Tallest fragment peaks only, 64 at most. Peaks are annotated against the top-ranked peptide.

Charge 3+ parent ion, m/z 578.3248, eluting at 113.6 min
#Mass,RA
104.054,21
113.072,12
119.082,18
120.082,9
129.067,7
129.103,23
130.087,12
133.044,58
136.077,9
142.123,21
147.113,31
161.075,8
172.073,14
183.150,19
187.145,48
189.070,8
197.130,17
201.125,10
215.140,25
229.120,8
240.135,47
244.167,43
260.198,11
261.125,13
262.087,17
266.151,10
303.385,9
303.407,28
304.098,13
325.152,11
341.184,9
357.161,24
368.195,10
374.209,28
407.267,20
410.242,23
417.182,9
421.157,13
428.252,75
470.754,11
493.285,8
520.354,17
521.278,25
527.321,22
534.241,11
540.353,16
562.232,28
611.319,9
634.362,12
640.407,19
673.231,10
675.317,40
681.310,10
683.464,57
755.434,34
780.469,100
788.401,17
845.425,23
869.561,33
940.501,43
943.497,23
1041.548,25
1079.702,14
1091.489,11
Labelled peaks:
m/z 683.46: y6
m/z 869.56: y8 +SV
m/z 1079.70: y10 +PI
m/z 540.35: y10++
m/z 325.15: b4
m/z 240.14: a3
Peptide: D(-18.01)GIGAEEPISVPGLLKR
Match confidence: unlikely, 30%
Could also be: none in contention
Observed mass: 1731.953 Da

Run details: The sample was prepared from Drosophila melanogaster. The protease here was trypsin. Dissociation method: HCD.